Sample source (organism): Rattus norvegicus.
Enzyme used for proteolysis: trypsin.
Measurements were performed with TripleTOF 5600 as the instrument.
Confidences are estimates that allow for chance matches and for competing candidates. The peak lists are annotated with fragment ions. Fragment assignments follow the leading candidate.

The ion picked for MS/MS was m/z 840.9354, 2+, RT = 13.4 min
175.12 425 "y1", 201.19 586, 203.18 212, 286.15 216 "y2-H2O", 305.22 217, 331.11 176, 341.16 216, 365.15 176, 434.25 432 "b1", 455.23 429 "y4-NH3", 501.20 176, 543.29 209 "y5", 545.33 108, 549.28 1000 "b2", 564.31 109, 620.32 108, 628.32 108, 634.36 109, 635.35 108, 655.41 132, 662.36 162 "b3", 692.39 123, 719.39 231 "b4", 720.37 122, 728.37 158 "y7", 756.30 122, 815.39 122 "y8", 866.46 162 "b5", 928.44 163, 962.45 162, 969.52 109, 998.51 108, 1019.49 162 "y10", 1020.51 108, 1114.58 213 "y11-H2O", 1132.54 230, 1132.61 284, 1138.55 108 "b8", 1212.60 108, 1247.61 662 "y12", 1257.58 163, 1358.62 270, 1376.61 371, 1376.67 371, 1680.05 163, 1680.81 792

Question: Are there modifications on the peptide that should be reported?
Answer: Yes. The peptide carries the following: an iTRAQ 8-plex tag on the N-terminus.

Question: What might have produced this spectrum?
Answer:
1. [+304.2054]-EDLGFSGQAPAER, probability 99%

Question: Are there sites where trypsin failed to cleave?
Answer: It has none.

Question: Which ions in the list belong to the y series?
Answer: y1, y5, y7, y8, y10 and y12.

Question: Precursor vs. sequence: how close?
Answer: That is an error of +8.4 ppm, since the calculated m/z is 840.9284.